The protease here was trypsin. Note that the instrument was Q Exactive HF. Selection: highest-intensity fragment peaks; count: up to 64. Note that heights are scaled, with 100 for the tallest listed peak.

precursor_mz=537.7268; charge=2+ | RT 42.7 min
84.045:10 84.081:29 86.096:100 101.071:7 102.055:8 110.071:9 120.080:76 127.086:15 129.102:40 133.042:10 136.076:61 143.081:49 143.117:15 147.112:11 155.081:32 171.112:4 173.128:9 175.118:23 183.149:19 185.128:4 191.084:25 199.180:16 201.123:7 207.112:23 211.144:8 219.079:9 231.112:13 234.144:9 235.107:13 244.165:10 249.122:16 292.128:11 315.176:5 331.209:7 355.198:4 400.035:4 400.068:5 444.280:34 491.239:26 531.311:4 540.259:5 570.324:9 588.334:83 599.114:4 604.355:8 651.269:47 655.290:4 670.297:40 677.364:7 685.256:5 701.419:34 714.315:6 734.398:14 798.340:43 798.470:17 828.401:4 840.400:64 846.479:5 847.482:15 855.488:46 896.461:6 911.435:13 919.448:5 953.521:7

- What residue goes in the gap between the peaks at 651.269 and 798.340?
  Observed difference: 147.071. Matching residue: phenylalanine (F). Residue mass: 147.068.

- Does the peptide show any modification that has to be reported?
  Yes. Reportable: carbamidomethylation on C4 and carbamidomethylation on C5.

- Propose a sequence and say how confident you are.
  EFFC(+57.02)C(+57.02)GVR (confident, 99%)

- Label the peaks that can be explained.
  120.080	Imm-F
651.269	y5
798.340	y6
491.239	y4
175.118	y1
249.122	a2
133.042	Imm-C(cam)
84.045	Imm-E-H2O
102.055	a1
331.209	y3
Apparently also in the isolation window: YAGISTC(+57.02)FR [z=2] - b2 235.107, b3 292.128, y5 670.297, y7 840.400, y8 911.435